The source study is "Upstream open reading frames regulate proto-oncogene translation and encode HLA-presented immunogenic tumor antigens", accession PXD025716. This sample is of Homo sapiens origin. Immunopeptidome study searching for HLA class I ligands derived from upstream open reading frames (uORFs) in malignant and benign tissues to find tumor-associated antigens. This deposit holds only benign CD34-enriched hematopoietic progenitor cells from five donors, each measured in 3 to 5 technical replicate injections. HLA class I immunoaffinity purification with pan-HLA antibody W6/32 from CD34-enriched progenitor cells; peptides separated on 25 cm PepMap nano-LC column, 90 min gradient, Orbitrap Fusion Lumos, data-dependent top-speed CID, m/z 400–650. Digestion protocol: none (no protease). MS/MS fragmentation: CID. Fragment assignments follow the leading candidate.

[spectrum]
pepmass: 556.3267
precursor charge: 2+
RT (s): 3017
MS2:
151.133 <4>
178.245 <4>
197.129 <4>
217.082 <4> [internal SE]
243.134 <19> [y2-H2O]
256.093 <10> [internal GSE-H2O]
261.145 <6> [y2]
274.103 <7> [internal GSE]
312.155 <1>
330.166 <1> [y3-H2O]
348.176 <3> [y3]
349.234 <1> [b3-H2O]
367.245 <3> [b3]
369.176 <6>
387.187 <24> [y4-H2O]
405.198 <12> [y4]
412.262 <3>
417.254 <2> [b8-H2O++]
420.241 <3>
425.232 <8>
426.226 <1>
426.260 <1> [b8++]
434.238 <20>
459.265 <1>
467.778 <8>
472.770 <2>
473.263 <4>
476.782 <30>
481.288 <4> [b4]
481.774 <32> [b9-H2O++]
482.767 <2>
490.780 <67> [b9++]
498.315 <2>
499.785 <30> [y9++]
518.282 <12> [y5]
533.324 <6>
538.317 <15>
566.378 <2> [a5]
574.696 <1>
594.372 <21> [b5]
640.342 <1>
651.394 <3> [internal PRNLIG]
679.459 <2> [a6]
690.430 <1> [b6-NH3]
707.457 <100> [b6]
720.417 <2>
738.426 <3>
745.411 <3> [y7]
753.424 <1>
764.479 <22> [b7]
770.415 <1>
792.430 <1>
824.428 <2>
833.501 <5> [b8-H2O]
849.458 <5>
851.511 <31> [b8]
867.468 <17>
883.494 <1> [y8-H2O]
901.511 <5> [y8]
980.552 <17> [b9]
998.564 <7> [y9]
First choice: IPRNLIGSEL
P(correct): 0.99
Modified residues: none
Monoisotopic mass: 1110.6397 Da
Mass error: -0.8 ppm
Intensity explained: 74%
Bond coverage: 9 of 9
From protein: Protein NYNRIN (NYNRIN, Q9P2P1)
Taxon: Homo sapiens
Neutral mass: 1110.639 Da
Order not fixed by the main ion series: none